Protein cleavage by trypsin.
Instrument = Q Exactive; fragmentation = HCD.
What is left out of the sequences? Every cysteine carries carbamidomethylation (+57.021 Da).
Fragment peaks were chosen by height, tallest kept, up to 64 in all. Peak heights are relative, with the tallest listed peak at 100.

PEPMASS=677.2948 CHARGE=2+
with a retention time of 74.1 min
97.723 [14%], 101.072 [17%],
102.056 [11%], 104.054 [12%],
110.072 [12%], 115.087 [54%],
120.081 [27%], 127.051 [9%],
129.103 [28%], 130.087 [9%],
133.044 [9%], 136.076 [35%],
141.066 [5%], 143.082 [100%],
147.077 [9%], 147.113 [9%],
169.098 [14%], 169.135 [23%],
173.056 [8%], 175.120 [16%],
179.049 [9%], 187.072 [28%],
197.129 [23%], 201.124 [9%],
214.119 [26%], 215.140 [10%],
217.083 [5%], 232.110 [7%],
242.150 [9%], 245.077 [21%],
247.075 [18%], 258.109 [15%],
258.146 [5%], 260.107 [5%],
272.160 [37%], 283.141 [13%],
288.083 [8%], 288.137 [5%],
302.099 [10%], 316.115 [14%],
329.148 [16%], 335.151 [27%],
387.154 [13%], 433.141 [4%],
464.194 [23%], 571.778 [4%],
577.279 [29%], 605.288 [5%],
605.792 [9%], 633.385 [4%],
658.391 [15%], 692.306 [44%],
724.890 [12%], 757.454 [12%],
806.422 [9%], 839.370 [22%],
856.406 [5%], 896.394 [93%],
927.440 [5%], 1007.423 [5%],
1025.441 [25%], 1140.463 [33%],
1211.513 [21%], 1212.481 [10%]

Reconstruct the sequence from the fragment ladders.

The neutral mass calculated from the precursor m/z 677.2948 and charge 2+ is 1352.575 Da.

With water plus a proton (19.018) as the starting point, the y ladder from the C-terminus reads:
y1 175.120: +156.102 = R
y2 335.151: +160.031 = C(+57.02)
y3 464.194: +129.043 = E
y4 577.279: +113.085 = L/I
y5 692.306: +115.027 = D
y6 839.370: +147.064 = F
y7 896.394: +57.024 = G
y8 1025.441: +129.047 = E
y9 1140.463: +115.022 = D
y10 1211.513: +71.050 = A
Remainder from the last y ion to MH+: 142.07 = perhaps A + A

The b ions, taken from the N-terminus, build up from a proton (1.007):
b2 143.082: +142.075 = perhaps A + A
b3 214.119: +71.037 = A
b4 329.148: +115.029 = D

Together the steps give (142.075 Da)ADEGFDLECR, with each open stretch written as its mass. Any L could be I.

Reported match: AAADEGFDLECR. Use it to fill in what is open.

142.075 = AA (calculated 142.074)
The peptide's calculated mass is 1352.567 Da.

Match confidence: high, 99%
Matched peaks: b2 = 143.082; y7 = 896.394; a2 = 115.087; y5 = 692.306; y9 = 1140.463; y4 = 577.279; internal AD = 187.072; y2 = 335.151; imm F = 120.081; b3 = 214.119; y8 = 1025.441; y3 = 464.194; y6 = 839.370; internal DE = 245.077; y10 = 1211.513; b4 = 329.148; y1 = 175.120; internal AAD = 258.109; internal ADE = 316.115; internal AADE = 387.154; imm E = 102.056; internal DEG = 302.099; imm C(cam) = 133.044; internal DE-CO = 217.083; y8-H2O = 1007.423